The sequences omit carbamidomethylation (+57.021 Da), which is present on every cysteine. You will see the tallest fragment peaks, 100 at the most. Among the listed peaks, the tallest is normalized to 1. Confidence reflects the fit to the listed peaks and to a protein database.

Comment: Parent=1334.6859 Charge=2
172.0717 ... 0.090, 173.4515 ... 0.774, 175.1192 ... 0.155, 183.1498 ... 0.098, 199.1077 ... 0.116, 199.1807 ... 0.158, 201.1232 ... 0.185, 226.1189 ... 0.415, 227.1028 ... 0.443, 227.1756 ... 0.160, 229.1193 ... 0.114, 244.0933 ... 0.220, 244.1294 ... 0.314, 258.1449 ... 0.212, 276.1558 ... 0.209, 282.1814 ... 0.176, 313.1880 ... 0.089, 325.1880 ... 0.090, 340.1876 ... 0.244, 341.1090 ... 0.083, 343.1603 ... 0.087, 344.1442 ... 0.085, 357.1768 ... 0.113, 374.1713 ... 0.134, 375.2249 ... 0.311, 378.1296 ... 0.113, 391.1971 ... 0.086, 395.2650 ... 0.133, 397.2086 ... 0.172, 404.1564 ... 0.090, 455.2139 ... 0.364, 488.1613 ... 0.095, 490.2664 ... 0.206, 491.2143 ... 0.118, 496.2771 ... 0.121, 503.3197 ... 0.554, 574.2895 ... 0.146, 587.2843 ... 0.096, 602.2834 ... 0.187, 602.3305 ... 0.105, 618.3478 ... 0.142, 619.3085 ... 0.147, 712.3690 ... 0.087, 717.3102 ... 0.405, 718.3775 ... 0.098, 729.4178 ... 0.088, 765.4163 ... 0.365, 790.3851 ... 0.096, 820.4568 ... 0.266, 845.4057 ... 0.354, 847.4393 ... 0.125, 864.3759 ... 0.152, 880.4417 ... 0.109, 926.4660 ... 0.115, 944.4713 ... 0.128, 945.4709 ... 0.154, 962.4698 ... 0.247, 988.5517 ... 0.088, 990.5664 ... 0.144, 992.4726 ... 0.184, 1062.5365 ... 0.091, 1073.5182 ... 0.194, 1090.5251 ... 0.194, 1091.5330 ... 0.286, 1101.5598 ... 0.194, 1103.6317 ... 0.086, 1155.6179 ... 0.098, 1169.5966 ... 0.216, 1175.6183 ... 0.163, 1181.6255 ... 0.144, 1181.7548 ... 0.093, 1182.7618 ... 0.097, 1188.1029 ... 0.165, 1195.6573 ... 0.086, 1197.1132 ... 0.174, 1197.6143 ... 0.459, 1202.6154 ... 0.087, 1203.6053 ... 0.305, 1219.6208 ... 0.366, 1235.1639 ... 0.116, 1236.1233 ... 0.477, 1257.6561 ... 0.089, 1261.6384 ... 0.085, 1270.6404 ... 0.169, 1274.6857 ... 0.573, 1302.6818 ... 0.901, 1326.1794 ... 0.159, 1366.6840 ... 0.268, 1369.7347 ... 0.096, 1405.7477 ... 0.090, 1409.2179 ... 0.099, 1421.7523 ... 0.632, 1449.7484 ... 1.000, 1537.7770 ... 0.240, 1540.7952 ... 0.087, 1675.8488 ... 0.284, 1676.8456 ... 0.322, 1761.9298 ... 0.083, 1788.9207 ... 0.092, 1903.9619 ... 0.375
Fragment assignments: 276.1558 y2 +EK; 375.2249 y3 +V; 503.3197 y4 +K; 618.3478 y5 +D; 765.4163 y6 +F; 880.4417 y7 +D; 1219.6208 y10 +PEI; 1366.6840 y11 +F; 172.0717 b2 +GN; 847.4393 b8; 962.4698 b9 +D; 1090.5251 b10 +Q; 1203.6053 b11 +L; 1302.6818 b12 +V; 1449.7484 b13 +F; 1675.8488 b15 +PE; 1788.9207 b16 +I; 1903.9619 b17 +D; 1197.1132 b21²⁺; 1261.6384 b22²⁺ +E; 258.1449 y2-H2O; 404.1564 b4-H2O; 1188.1029 b21-H2O²⁺; 1062.5365 a10; 1175.6183 a11; 1274.6857 a12; 1421.7523 a13; 1326.1794 precursor-NH3²⁺; 226.1189 internal-SVG-H2O; 244.1294 internal-SVG; 340.1876 internal-PEI; 357.1768 internal-DQL; 374.1713 internal-FPE; 378.1296 internal-DFD; 391.1971 internal-FDK; 455.2139 internal-PEID; 490.2664 internal-FDKV; 491.2143 internal-IDFD; 602.2834 internal-PEIDF; 717.3102 internal-PEIDFD; 1197.6143 b21²⁺ M+1; 1676.8456 b15 M+1
Top candidate: GNYSVGLRDQLVFPEIDFDKVEK (99%)
Modified residues: none; Molecular formula: C121H186N30O38; Error: +1.1 ppm; Intensity explained: 56%; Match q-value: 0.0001; Taxon: Fusobacterium nucleatum; Neutral mass: 2667.357 Da; Order taken from the database: G1-N2, Y3-R8, P14-E15

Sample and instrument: Sample from Fusobacterium nucleatum subsp. nucleatum ATCC 23726. Sample conditions: strain: ATCC 23726; material: cells; genome: NZ_CP028109.1. Protease: trypsin. Fragmentation: HCD; instrument: Orbitrap Fusion.